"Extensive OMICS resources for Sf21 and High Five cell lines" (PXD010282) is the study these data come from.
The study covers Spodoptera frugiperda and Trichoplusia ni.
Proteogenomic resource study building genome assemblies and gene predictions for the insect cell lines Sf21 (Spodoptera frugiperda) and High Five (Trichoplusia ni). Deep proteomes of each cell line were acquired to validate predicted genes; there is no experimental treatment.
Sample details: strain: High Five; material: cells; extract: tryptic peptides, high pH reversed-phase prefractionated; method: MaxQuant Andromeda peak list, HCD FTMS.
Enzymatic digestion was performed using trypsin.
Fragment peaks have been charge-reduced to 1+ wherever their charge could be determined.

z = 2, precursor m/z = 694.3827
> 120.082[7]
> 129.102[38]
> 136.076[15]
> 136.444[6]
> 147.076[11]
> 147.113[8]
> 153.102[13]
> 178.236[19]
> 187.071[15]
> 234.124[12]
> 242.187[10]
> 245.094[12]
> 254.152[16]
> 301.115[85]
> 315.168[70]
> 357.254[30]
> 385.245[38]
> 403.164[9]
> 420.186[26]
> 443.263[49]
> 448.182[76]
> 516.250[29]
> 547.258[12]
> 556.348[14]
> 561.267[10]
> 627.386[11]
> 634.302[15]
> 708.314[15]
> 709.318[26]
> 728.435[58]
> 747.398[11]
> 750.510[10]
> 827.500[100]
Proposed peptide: DANFIVTAIKPAQ, probability 0.99
PTMs: none | Chemical formula: C63H102N16O19 | Theoretical neutral mass: 1386.7507 Da | Share of listed intensity explained: 66% | Backbone bonds with an ion: 10 of 12 | Species: Trichoplusia ni
Peaks accounted for: 120.08 F immonium | 147.08 y1 | 187.07 b2 | 242.19 internal IK | 301.12 b3 | 315.17 y3 | 385.25 internal IVTA | 420.19 a4 | 443.26 y4 | 448.18 b4 | 556.35 y5 | 561.27 b5 | 627.39 y6 | 728.44 y7 | 827.50 y8